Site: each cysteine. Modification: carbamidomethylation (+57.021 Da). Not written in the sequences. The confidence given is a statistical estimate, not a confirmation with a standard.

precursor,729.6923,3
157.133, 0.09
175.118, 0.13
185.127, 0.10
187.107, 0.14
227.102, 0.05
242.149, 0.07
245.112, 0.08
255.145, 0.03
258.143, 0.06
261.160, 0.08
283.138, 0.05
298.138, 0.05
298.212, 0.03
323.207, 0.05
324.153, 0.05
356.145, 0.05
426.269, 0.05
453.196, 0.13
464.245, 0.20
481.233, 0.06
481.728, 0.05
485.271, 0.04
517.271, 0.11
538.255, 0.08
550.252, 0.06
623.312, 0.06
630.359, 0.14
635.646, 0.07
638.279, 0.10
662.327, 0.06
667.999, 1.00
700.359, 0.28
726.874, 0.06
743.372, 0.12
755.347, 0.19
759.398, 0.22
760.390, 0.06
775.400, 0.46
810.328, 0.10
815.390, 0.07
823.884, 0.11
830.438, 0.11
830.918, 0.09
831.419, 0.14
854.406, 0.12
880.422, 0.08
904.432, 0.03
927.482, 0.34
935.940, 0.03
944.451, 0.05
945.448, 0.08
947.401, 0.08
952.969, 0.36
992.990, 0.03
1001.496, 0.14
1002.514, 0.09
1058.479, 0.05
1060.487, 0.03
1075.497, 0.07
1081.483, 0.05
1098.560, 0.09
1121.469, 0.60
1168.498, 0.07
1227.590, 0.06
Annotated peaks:
  667.999 y18+++
  775.400 y14++
  952.969 y17++
  927.482 y8
  759.398 y6
  464.245 y8++
  1001.496 y18++
  831.419 y15-NH3++
  630.359 y5
  175.118 y1
  453.196 int. PPEE
  830.438 y7
  517.271 y4
  638.279 b7
  1098.560 y10
  830.918 y15-H2O++
  623.312 int. PPKEGN
  1227.590 y11
  726.874 y13++
  550.252 int. PPEEP
  944.451 y17-NH3++
  356.145 int. PEE
  323.207 int. PPK
  298.138 int. PAE
  283.138 b4
  324.153 int. PPE
  255.145 a4
  904.432 y16++
  992.990 y18-NH3++
Shortlist:
* GGAPPEEPPKEGNPAEINVER (0.99)
PTMs: none; Monoisotopic mass: 2186.0604 Da; Precursor mass error: -2.4 ppm; Share of listed intensity explained: 56%; Cleavages seen: 13 of 20; From protein: Serrate RNA effector molecule homolog (SRRT, Q9BXP5); Residues: 581-601; Organism: Homo sapiens

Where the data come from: The sample under study is from Homo sapiens. Recorded for this sample: strain: K562; treatment: none (nuclear proteome); extract: nuclear extract, FASP digest; method: label-free, UPS2 spike-in. Fragmentation used: HCD.